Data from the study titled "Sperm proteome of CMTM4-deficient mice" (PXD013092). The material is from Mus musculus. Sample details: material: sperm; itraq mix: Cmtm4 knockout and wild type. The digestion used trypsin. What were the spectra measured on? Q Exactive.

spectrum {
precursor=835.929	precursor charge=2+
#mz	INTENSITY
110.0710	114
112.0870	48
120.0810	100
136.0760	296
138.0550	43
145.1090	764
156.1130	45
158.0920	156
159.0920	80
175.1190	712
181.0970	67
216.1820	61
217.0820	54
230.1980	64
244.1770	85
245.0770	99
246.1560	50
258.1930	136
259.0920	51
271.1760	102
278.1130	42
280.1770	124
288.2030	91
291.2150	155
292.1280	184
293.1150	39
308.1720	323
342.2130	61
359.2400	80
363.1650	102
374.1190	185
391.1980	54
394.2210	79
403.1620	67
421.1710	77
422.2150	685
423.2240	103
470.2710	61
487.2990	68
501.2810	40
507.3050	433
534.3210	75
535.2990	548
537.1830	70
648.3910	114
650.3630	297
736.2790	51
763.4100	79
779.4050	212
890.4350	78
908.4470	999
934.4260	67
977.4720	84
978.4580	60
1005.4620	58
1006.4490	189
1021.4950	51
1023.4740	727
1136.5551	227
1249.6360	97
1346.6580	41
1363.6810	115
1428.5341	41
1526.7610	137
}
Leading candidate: [iTRAQ4plex]-YNLLN[Deamidated]EEYQALR
Certainty: 0.99
PTMs: an iTRAQ 4-plex tag on the N-terminus and deamidation on N5 | Explained intensity: 82% | Cleavages seen: 11 of 11 | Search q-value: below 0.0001 | Species: Mus musculus | Measured neutral mass: 1669.843 Da | Order not fixed by the main ion series: none
Explained peaks: 112.0870 -> imm. R-NH3 | 136.0760 -> imm. Y | 145.1090 -> tag ion | 158.0920 -> y1-NH3 | 175.1190 -> y1 | 217.0820 -> N[Deamidated]E-CO internal | 245.0770 -> N[Deamidated]E internal | 259.0920 -> EE internal | 271.1760 -> y2-NH3 | 280.1770 -> a1 | 288.2030 -> y2 | 292.1280 -> YQ internal | 293.1150 -> EY internal | 308.1720 -> b1 | 342.2130 -> y3-NH3 | 359.2400 -> y3 | 363.1650 -> YQA internal | 374.1190 -> N[Deamidated]EE internal | 394.2210 -> a2 | 403.1620 -> EYQ-H2O internal | 421.1710 -> EYQ internal | 422.2150 -> b2 | 470.2710 -> y4-NH3 | 487.2990 -> y4 | 507.3050 -> a3 | 535.2990 -> b3 | 537.1830 -> N[Deamidated]EEY internal | 650.3630 -> y5 | 763.4100 -> b5 | 779.4050 -> y6 | 890.4350 -> y7-H2O | 908.4470 -> y7 | 1005.4620 -> y8-H2O | 1006.4490 -> y8-NH3 | 1021.4950 -> b7 | 1023.4740 -> y8 | 1136.5551 -> y9 | 1249.6360 -> y10 | 1346.6580 -> y11-NH3 | 1363.6810 -> y11